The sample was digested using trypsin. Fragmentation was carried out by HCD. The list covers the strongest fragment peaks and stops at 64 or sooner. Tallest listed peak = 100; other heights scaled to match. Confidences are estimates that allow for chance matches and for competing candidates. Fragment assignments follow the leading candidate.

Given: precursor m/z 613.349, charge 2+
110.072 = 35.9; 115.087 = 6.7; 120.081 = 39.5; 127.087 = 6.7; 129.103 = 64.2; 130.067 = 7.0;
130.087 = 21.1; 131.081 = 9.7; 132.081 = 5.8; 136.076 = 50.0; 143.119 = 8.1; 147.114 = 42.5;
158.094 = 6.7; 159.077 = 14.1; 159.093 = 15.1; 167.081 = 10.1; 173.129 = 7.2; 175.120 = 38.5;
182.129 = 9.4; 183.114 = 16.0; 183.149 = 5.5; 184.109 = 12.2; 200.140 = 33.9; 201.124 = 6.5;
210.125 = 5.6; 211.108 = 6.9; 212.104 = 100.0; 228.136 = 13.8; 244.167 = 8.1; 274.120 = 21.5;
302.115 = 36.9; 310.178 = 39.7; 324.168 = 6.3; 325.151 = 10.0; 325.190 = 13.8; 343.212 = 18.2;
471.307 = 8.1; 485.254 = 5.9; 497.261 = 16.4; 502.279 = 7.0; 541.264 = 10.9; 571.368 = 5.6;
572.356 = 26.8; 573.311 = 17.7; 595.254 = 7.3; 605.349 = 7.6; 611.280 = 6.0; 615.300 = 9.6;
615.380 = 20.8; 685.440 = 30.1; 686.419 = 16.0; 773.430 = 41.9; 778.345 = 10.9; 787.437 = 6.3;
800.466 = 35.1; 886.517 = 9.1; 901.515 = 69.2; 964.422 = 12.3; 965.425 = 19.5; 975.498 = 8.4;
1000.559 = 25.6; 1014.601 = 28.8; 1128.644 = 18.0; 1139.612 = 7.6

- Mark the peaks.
  175.12 y1 | 343.21 y3 | 471.31 y4 | 572.36 y5 | 685.44 y6 | 800.47 y7 | 901.52 y8 | 1014.60 y9 | 1128.64 y10 | 212.10 b2 | 325.19 b3 | 541.26 b5 | 158.09 y1-NH3 | 184.11 a2

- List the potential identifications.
  PNITDITKPAR
Chance of being right: 0.99

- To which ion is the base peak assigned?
  The peak at m/z 212.104 is b2: the first 2 residues (PN), charge 1+.

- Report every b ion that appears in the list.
  b2, b3 and b5.

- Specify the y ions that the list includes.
  y1, y3, y4, y5, y6, y7, y8, y9 and y10.

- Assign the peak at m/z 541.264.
  What appears at m/z 541.264 is b5, namely the first 5 residues (PNITD), charge 1+.